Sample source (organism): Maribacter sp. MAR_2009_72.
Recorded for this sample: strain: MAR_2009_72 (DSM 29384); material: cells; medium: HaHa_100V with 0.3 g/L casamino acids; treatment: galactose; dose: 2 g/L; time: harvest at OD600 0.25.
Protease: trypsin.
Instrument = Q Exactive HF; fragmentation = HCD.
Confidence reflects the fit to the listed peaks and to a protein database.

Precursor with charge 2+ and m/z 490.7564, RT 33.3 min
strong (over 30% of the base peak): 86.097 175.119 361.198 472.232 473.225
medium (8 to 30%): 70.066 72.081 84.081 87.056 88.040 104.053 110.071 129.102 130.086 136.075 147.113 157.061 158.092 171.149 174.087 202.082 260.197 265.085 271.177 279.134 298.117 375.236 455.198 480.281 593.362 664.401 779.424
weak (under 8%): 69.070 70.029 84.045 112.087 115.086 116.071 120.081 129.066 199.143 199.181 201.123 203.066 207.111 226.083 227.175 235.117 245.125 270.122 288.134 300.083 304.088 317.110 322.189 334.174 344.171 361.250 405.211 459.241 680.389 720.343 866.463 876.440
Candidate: NSDAIGYLK [about even] or NSDAIGYIK [about even]
Peak identities for the first candidate:
* 84.08 = imm K-NH3
* 86.10 = imm L/I
* 87.06 = a1
* 88.04 = imm D
* 129.10 = y1-H2O
* 130.09 = y1-NH3
* 136.08 = imm Y
* 147.11 = y1
* 174.09 = a2
* 202.08 = b2
* 260.20 = y2
* 300.08 = b3-NH3
* 317.11 = b3
* 334.17 = internal IGY
* 405.21 = internal AIGY
* 480.28 = y4
* 593.36 = y5
* 664.40 = y6
* 779.42 = y7
* 866.46 = y8